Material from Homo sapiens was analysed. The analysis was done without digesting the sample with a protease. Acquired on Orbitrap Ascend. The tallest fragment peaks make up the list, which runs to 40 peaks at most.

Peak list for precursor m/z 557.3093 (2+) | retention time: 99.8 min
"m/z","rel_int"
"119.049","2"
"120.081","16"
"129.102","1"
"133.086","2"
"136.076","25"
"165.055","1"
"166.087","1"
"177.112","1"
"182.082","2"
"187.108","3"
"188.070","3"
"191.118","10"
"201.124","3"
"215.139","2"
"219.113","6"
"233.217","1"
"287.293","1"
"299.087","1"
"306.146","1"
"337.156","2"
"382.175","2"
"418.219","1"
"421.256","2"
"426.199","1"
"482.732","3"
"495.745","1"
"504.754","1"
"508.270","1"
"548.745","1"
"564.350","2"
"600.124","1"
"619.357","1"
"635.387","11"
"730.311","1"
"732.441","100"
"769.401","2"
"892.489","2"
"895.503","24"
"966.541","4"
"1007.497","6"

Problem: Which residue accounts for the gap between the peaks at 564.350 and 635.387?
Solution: The residue matching the gap of 71.037 is alanine (A), residue mass 71.037.

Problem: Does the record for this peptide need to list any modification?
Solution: No, none.

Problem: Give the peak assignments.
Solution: y4 564.350, y5 +A 635.387, y6 +P 732.441, y7 +Y 895.503, y8 +A 966.541, b2 +FA 219.113, b3 +Y 382.175, a2 191.118, imm F 120.081, imm Y 136.076

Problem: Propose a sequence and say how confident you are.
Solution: FAYPAIRYL
Reliability: 0.99

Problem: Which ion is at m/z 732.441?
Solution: Ion: y6. m/z: 732.441. Corresponds to the last 6 residues (PAIRYL), charge 1+.